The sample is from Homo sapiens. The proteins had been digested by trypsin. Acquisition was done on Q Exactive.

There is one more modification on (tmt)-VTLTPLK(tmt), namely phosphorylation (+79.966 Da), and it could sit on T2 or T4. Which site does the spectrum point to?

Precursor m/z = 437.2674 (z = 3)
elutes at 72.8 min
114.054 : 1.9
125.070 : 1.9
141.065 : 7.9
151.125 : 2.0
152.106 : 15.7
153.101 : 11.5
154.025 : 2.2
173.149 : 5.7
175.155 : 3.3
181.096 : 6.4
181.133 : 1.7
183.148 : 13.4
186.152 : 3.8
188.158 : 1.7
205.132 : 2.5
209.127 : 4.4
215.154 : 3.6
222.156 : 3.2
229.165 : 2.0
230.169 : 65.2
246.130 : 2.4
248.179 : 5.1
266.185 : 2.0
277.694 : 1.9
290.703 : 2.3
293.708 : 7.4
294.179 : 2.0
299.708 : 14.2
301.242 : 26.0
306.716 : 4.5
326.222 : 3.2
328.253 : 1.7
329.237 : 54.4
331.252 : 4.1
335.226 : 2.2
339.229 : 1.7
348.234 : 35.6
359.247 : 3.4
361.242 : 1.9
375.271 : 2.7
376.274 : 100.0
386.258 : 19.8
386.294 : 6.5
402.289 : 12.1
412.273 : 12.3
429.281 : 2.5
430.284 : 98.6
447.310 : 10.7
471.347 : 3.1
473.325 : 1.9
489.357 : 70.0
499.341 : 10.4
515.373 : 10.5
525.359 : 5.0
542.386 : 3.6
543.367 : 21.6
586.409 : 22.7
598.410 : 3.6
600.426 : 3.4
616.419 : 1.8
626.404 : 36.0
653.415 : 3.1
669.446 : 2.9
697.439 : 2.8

When tested against b(2) at 430.284 and b(3) at 543.367, the placement at T4 holds and the placement at T2 does not. T4 is the modified position, so the peptide reads (tmt)-VTLT(ph)PLK(tmt).

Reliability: high, 99%
Annotation:
376.274	y(1)
489.357	y(2)
586.409	y(3)
293.708	y(3)++
329.237	b(1)
430.284	b(2)
543.367	b(3)
359.247	y(1)-NH3
471.347	y(2)-H2O
669.446	y(4)-H3PO4
335.226	y(4)-H3PO4++
412.273	b(2)-H2O
525.359	b(3)-H2O
626.404	b(4)-H3PO4
301.242	a(1)
402.289	a(2)
515.373	a(3)
230.169	intact tag